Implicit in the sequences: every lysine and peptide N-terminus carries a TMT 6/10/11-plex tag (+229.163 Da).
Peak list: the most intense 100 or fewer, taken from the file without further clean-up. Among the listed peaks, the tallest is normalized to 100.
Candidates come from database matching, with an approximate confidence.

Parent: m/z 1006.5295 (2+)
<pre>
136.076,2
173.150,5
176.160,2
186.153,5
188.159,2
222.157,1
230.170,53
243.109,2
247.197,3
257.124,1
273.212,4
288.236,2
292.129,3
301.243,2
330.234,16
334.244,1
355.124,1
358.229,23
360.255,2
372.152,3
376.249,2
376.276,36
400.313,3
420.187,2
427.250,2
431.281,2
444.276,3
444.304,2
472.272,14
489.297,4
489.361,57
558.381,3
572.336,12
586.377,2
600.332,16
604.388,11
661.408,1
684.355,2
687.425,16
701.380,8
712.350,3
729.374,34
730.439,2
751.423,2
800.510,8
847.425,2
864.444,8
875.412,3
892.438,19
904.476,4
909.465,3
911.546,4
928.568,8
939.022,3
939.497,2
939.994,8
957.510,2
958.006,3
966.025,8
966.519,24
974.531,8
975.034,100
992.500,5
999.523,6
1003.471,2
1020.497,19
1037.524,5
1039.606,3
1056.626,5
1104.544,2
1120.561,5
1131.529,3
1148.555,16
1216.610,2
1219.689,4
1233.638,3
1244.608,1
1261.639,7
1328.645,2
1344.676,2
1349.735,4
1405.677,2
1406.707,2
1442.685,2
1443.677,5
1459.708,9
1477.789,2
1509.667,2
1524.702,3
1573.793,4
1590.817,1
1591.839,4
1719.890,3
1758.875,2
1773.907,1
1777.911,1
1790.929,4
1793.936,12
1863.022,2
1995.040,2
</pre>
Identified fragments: y1 +K 376.276; y2 +I 489.361; y3 +D 604.388; y4 +M[+15.9949] 751.423; b1 +Q 358.229; b2 +N 472.272; b3 +Q 600.332; b4 +E 729.374; b5 +Y 892.438; b6 +Q 1020.497; b7 +Q 1148.555; b8 +L 1261.639; y3-H2O 586.377; y4-CH4SO 687.425; y5-CH4SO 800.510; y6-CH4SO 928.568; y7-CH4SO 1056.626; y8-CH4SO 1219.689; b4-NH3 712.350; b5-NH3 875.412; b6-NH3 1003.471; b7-NH3 1131.529; b8-NH3 1244.608; b9-CH4SO 1344.676; b10-CH4SO 1459.708; a1 330.234; a2 444.276; a3 572.336; a4 701.380; a5 864.444; a6 992.500; a7 1120.561; a8 1233.638; precursor-CH4SO++ 974.531; int. NQE 372.152; int. YQQ 420.187; Imm-Y 136.076; tag ion 230.170
Candidate: QNQEYQQLM[+15.9949]DIK (confidence 99%)
Modifications: oxidation on M9
Molecular formula: C81[13C]8H144N20[15N]2O28S
Calculated mass: 2011.0450 Da
Precursor mass error: -0.3 ppm
Matched intensity: 59%
Backbone bonds with an ion: 11 of 11
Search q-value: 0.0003
Measured neutral mass: 2011.044 Da
Residues whose order the peaks leave open: none

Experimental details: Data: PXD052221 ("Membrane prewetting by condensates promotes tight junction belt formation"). The sample was prepared from Canis lupus familiaris. Sample conditions: strain: MDCK-II. Proteins were proteolysed with trypsin. Data acquired on Orbitrap Fusion Lumos.